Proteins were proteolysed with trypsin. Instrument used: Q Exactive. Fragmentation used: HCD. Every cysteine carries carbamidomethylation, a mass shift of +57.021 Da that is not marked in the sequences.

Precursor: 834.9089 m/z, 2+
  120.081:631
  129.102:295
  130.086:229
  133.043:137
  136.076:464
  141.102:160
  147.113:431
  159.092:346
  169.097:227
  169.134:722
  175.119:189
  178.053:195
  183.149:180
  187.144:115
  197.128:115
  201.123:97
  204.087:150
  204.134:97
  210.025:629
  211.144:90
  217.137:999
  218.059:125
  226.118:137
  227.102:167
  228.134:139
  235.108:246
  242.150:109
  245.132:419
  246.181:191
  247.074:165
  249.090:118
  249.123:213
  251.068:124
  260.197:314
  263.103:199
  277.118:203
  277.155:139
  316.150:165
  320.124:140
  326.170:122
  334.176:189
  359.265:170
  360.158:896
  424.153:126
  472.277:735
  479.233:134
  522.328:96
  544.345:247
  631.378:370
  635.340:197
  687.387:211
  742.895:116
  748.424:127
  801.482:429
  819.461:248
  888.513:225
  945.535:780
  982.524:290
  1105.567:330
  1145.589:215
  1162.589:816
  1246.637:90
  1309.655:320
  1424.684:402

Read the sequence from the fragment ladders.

The 2+ precursor ion, m/z 834.9089, has neutral mass 1667.803 Da.

y series from the C-terminal end, starting value H2O + H+ (19.018):
y1 147.113: +128.095 = K
y2 260.197: +113.084 = L/I
y3 359.265: +99.068 = V
y5 544.345: +185.080 = tentatively A + N, or G + Q, order unknown
y6 631.378: +87.033 = S
y8 801.482: +170.104 = tentatively A + V, or G + L/I, order unknown
y9 888.513: +87.031 = S
y10 945.535: +57.022 = G
y11 1105.567: +160.032 = C(+57.02)
y12 1162.589: +57.022 = G
y13 1309.655: +147.066 = F
y14 1424.684: +115.029 = D
Remainder from the last y ion to MH+: 244.13 = tentatively F + P, or L/I + M, order unknown

b ladder, read from the N-terminal end, beginning with a proton (1.007):
b2 245.132: +244.125 = tentatively F + P, or L/I + M, order unknown
b3 360.158: +115.026 = D

That gives {244.125}DFGCGS{170.104}S{185.080}VLK; these steps do not settle the rest. L is written for L/I.

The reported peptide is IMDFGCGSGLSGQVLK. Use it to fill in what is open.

244.125: IM, 244.125 by calculation
170.104: GL, 170.106 by calculation
185.080: GQ, 185.080 by calculation
Calculated mass 1667.801 Da; observed 1667.803 Da.

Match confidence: firm
Fragment annotation: 147.113: y1; 260.197: y2; 359.265: y3; 544.345: y5; 631.378: y6; 801.482: y8; 888.513: y9; 945.535: y10; 1105.567: y11; 1162.589: y12; 1309.655: y13; 1424.684: y14; 245.132: b2; 360.158: b3; 129.102: y1-H2O; 130.086: y1-NH3; 217.137: a2; 201.123: internal LS; 218.059: internal GC; 228.134: internal QV; 235.108: internal DF-CO; 247.074: internal MD; 263.103: internal DF; 320.124: internal DFG; 120.081: immonium F; 133.043: immonium C(cam)